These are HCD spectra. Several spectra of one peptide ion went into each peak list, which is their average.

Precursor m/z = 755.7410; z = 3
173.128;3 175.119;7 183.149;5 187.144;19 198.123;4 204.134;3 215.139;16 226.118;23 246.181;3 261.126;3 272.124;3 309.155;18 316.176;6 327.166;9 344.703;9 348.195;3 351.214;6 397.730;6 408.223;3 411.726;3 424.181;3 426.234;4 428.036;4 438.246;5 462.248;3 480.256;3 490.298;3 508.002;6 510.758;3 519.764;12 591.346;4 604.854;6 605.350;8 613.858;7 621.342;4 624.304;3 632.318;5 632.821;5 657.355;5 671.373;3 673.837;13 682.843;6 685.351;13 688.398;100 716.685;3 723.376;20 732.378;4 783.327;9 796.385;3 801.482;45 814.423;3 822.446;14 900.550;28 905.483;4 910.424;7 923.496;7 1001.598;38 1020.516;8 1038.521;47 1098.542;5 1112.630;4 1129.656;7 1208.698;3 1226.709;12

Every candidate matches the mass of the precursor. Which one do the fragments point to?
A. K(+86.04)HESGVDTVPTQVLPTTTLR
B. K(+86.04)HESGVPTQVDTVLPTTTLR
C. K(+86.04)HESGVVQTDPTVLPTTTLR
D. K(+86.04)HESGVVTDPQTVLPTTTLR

Option D, K(+86.04)HESGVVTDPQTVLPTTTLR. Ion types: b and y; matched: 10 for A, 9 for B, 9 for C and 12 for D.

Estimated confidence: very high, 99%
Interpreted peaks: 688.398 [y6] | 801.482 [y7] | 1001.598 [y9] | 900.550 [y8] | 226.118 [int PQ] | 187.144 [a1] | 309.155 [int PQT-H2O] | 215.139 [int TL] | 1226.709 [y11] | 327.166 [int PQT] | 344.703 [y6++] | 605.350 [y11-NH3++] | 175.119 [y1] | 1129.656 [y10] | 613.858 [y11++] | 604.854 [y11-H2O++] | 198.123 [int PQ-CO] | 591.346 [y5] | 426.234 [int PQTV] | 1112.630 [y10-NH3] | 671.373 [y12++] | 624.304 [b11-NH3++] | 1208.698 [y11-H2O] | 490.298 [y4]